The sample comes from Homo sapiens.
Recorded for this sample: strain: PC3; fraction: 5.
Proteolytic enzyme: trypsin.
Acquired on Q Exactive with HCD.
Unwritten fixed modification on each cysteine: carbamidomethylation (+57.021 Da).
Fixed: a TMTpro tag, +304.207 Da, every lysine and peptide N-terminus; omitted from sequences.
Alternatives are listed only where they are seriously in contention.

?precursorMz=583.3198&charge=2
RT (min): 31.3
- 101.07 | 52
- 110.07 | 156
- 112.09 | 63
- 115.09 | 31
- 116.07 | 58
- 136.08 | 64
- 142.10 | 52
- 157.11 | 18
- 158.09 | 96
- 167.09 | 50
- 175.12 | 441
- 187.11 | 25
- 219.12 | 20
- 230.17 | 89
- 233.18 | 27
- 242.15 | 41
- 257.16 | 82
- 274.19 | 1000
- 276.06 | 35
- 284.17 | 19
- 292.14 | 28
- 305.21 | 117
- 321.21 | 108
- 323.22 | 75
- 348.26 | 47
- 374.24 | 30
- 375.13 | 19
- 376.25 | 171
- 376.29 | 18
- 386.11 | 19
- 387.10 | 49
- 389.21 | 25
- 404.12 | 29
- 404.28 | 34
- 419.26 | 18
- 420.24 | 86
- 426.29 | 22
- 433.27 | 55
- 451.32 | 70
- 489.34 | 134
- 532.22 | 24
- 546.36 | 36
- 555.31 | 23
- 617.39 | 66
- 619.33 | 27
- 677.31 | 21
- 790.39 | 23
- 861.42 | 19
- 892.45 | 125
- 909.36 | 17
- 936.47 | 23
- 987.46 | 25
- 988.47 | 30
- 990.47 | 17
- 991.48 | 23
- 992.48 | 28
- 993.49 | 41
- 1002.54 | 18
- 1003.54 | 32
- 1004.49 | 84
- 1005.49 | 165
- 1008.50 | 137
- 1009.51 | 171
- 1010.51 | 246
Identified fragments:
175.12: y1 +R
274.19: y2 +V
389.21: y3 +D
677.31: y5 +QC
790.39: y6 +I
376.25: b1 +A
489.34: b2 +I
617.39: b3 +Q
892.45: b5 +CD
157.11: y1-H2O
158.09: y1-NH3
257.16: y2-NH3
532.22: y4-NH3
348.26: a1
242.15: internal IQ
276.06: internal CD
375.13: internal CDV
404.12: internal QCD
101.07: Imm-Q
112.09: Imm-R-NH3
305.21: cleaved tag
Top candidate: AIQCDVR
Reliability: 99%
Could also be: n/a
Mods: only the fixed ones
Calculated mass: 1164.6246 Da
Mass error: +0.4 ppm
Explained intensity: 53%
Protein match: 2,4-dienoyl-CoA reductase [(3E)-enoyl-CoA-producing], mitochondrial (DECR1, Q16698)
Protein positions: 113-119
Protein's organism: Homo sapiens
Measured neutral mass: 1164.625 Da
Termini: one end was not made by the enzyme